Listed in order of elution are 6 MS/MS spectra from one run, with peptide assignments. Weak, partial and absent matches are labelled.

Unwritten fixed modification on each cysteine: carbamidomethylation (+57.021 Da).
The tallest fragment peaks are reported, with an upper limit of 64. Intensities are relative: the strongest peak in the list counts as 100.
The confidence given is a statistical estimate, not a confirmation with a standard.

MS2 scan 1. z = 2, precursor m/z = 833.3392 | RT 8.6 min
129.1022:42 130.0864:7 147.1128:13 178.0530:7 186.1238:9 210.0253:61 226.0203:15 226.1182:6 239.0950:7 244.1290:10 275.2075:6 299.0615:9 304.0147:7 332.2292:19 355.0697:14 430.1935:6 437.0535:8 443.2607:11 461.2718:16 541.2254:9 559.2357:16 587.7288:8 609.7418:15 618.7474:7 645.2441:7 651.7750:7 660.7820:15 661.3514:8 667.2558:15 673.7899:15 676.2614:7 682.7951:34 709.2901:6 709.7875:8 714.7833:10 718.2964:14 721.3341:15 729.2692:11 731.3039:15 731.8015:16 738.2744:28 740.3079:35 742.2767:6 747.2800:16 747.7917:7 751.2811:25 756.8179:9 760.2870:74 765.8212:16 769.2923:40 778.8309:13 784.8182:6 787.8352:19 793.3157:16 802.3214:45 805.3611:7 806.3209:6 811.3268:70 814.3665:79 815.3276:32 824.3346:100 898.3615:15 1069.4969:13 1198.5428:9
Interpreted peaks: none made
Peptide: no confident match

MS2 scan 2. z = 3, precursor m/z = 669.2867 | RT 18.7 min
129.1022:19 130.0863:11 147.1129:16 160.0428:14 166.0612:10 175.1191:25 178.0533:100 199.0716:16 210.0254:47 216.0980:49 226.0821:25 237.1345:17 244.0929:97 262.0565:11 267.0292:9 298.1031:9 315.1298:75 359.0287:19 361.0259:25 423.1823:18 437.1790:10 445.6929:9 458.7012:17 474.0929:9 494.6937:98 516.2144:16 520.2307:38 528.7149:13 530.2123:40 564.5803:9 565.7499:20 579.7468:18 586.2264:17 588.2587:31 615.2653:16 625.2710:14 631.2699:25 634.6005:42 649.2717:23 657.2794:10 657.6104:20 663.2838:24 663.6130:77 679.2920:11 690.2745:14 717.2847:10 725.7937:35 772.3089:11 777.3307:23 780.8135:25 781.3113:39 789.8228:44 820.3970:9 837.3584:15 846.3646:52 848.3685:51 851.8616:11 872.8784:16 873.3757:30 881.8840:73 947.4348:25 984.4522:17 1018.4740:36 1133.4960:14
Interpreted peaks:
175.1191 → y1 +R
520.2307 → y4 +GQC
649.2717 → y5 +E
777.3307 → y6 +Q
848.3685 → y7 +A
947.4348 → y8 +V
1018.4740 → y9 +A
586.2264 → y10²⁺ +D(ca)
690.2745 → y12²⁺ +AH
725.7937 → y13²⁺ +A
789.8228 → y14²⁺ +Q
846.3646 → y15²⁺ +I
564.5803 → y15³⁺
881.8840 → y16²⁺ +A
588.2587 → y16³⁺
631.2699 → y17³⁺ +E
244.0929 → b2 +NE
315.1298 → b3 +A
494.6937 → b9²⁺
530.2123 → b10²⁺ +A
579.7468 → b11²⁺ +V
615.2653 → b12²⁺ +A
679.2920 → b13²⁺ +Q
717.2847 → y13-NH3²⁺
780.8135 → y14-H2O²⁺
781.3113 → y14-NH3²⁺
837.3584 → y15-H2O²⁺
872.8784 → y16-H2O²⁺
873.3757 → y16-NH3²⁺
226.0821 → b2-H2O
298.1031 → b3-NH3
216.0980 → a2
663.2838 → prec-H2O³⁺
663.6130 → prec-NH3³⁺
Peptide: NEAIQAAHDAVAQEGQCR + a calcium ion in place of two protons (+37.947 Da) (site open)
Confidence: 90%

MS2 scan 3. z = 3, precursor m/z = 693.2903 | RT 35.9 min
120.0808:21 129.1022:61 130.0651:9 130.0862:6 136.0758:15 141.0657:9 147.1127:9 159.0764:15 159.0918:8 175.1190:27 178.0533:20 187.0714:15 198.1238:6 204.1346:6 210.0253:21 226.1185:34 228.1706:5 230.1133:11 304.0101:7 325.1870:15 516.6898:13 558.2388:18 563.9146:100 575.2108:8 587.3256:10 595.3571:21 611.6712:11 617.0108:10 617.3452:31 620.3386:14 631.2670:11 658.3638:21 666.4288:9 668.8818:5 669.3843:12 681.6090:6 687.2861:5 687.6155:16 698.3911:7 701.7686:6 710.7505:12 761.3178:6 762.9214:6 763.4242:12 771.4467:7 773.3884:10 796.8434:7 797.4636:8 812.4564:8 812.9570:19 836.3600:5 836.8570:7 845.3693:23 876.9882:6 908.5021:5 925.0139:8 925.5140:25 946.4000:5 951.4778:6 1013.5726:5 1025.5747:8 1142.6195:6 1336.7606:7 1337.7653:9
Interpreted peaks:
175.1190 → y1 +R
587.3256 → y5
658.3638 → y6 +A
761.3178 → y12²⁺
796.8434 → y13²⁺ +A
845.3693 → y14²⁺ +P
946.4000 → y16²⁺ +SD
631.2670 → y16³⁺
187.0714 → b2 +GE
836.3600 → y14-H2O²⁺
836.8570 → y14-NH3²⁺
159.0764 → a2
687.2861 → prec-H2O³⁺
687.6155 → prec-NH3³⁺
136.0758 → immonium Y
Peptide: GESDPAYQQYQDAANNLR, carrying a calcium ion in place of two protons (+37.947 Da) at an undetermined site
Confidence: 40%

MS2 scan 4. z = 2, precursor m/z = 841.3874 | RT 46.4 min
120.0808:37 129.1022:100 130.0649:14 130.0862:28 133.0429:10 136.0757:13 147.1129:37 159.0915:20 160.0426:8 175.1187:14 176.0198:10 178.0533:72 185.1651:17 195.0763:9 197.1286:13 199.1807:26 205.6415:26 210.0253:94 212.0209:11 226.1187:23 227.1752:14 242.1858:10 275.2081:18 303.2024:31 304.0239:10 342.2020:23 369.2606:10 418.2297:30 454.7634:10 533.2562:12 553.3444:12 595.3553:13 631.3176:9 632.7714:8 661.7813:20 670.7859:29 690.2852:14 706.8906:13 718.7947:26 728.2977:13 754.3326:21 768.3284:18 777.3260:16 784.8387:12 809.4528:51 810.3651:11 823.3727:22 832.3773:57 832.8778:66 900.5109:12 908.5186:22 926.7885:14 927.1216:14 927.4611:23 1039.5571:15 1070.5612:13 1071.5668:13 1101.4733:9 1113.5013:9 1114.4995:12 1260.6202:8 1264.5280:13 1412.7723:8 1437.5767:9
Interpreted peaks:
147.1129 → y1 +K
303.2024 → y3 +GV
418.2297 → y4 +D
533.2562 → y5 +D
670.7859 → y12²⁺
728.2977 → y13²⁺ +D
784.8387 → y14²⁺ +L
227.1752 → b2 +IL
342.2020 → b3 +D
129.1022 → y1-H2O
130.0862 → y1-NH3
661.7813 → y12-H2O²⁺
1437.5767 → y13-H2O
199.1807 → a2
832.3773 → prec-H2O²⁺
832.8778 → prec-NH3²⁺
Peptide: ILDLGENDLQDDGVK plus a potassium ion in place of a proton (+37.956 Da), site not determined
Confidence: 90%

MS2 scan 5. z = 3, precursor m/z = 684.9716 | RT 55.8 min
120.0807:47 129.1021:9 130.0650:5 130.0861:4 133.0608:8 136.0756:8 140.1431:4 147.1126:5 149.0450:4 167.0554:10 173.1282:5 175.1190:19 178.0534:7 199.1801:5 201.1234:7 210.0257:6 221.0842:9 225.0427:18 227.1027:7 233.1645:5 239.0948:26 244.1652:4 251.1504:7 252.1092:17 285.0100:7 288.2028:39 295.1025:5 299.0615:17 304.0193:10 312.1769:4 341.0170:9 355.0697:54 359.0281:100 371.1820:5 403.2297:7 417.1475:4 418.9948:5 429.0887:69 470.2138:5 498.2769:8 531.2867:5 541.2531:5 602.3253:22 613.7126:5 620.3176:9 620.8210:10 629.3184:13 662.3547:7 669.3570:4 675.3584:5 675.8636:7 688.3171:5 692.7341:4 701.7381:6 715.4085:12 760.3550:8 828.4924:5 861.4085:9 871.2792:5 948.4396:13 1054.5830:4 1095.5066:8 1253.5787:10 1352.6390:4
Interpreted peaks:
175.1190 → y1 +R
288.2028 → y2 +I
403.2297 → y3 +D
531.2867 → y4 +Q
602.3253 → y5 +A
715.4085 → y6 +L
828.4924 → y7 +L
1054.5830 → y9 +PE
252.1092 → b3 +GGH
470.2138 → b5 +FA
541.2531 → b6 +A
688.3171 → b7 +F
120.0807 → immonium F
Peptide: GGHFAAFEEPELLAQDIR and an iron(III) ion in place of three protons (+52.911 Da), position not fixed by the fragments
Confidence: 90%

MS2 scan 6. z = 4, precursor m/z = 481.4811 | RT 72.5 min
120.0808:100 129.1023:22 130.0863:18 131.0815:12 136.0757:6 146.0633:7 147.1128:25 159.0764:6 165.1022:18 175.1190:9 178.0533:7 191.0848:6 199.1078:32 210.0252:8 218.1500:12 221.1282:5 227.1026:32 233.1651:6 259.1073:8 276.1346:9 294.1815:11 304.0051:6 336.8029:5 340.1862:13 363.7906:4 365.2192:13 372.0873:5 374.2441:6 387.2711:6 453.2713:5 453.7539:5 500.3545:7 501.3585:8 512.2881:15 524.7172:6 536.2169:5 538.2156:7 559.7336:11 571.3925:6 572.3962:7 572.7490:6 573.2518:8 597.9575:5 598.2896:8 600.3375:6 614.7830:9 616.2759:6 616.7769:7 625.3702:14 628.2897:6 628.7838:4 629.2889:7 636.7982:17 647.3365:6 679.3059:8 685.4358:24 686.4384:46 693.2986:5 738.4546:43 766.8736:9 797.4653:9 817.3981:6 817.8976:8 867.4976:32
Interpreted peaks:
147.1128 → y1 +K
218.1500 → y2 +A
693.2986 → b12²⁺
129.1023 → y1-H2O
130.0863 → y1-NH3
136.0757 → immonium Y
Peptide: DGIHCLQCNSSLVYGAK with an M+1 precursor
Confidence: 25%
Other candidates: INNVFKDFLKEFNNK plus an iron(III) ion in place of three protons (+52.911 Da), site not determined, 15%
More than one sequence is compatible with the scan.

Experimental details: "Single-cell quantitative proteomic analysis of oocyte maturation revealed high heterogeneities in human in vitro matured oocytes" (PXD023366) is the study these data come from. Derived from Homo sapiens. Single-cell label-free proteomics compared human oocytes at the germinal vesicle (immature) stage with metaphase II oocytes matured in vitro or in vivo, to describe protein changes during maturation and heterogeneity of in vitro matured oocytes. Several oocytes were often taken from the same donor. Sample details: material: oocyte (single cell); time: metaphase II; treatment: in vitro maturation. Enzyme used for proteolysis: trypsin. The instrument was Q Exactive HF, and the fragmentation method was HCD.